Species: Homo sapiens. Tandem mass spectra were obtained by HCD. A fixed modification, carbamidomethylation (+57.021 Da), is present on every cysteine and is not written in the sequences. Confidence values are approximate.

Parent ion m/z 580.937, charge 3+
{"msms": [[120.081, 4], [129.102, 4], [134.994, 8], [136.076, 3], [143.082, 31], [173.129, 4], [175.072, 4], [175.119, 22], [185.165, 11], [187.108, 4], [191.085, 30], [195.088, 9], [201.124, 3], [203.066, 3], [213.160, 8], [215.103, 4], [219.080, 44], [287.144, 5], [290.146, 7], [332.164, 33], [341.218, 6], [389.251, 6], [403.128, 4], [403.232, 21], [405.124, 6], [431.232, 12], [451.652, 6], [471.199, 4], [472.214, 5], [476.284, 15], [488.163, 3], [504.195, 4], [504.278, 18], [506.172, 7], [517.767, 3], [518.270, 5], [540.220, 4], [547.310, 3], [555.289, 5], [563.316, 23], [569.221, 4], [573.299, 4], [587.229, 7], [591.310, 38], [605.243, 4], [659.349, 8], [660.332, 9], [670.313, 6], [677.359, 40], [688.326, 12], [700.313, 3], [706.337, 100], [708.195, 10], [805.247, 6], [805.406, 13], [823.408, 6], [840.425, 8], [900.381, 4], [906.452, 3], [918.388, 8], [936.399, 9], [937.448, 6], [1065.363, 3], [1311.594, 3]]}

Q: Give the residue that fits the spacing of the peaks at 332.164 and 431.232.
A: Taking the difference yields 99.068, in agreement with valine (V), residue mass 99.068.

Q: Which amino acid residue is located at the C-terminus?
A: Arginine, R.

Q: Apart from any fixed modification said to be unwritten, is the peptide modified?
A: Nope.

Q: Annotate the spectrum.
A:
- int TV-CO, 173.129
- int SS, 175.072
- y1, 175.119
- int IV-CO, 185.165
- int VS, 187.108
- a2, 191.085
- int TV, 201.124
- int SD, 203.066
- int IV, 213.160
- int VD, 215.103
- b2, 219.080
- y2, 290.146
- b3, 332.164
- y3, 403.232
- int SSDD, 405.124
- b4, 431.232
- y4, 504.278
- b5, 518.270
- y5-H2O, 573.299
- y5, 591.310
- y6-H2O, 688.326
- y6, 706.337
- y7, 805.406
- y8, 906.452
- b9-H2O, 918.388
- b9, 936.399

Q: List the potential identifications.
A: SMIVSSDDTVDSTIDR
Confidence: high, 99%